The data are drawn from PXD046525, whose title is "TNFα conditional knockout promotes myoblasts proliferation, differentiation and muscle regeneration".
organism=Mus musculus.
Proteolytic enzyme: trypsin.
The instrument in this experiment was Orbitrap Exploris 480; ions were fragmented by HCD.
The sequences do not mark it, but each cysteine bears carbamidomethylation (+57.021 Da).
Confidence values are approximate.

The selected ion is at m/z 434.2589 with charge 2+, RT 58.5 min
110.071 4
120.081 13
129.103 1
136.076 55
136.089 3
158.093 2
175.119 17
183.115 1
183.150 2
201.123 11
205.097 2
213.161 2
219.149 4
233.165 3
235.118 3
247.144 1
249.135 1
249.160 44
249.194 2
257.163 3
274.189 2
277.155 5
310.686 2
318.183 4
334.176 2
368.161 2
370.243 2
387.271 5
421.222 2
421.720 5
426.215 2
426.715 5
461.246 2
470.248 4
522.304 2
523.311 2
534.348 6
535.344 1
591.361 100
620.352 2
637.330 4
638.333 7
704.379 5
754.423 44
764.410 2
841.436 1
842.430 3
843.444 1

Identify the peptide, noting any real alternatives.
YIGFLVR
Estimated confidence: 95%

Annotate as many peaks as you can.
y5 (591.361), immonium Y (136.076), a2 (249.160), y1 (175.119), immonium F (120.081), y4 (534.348), y3 (387.271), b2 (277.155), internal-IGF (318.183), y2-NH3 (257.163), b3 (334.176), y3-NH3 (370.243), y1-NH3 (158.093), internal-LV (213.161), y2 (274.189), internal-GF (205.097)

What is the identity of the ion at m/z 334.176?
It is b3 at m/z 334.176: the first 3 residues (YIG), charge 1+.

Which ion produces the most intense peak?
The peak at m/z 591.361 belongs to y5, i.e. the last 5 residues (GFLVR), charge 1+.

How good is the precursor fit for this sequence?
theoretical_mz=434.2580; error=+2.1 ppm.

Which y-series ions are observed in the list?
y1, y2, y3, y4 and y5.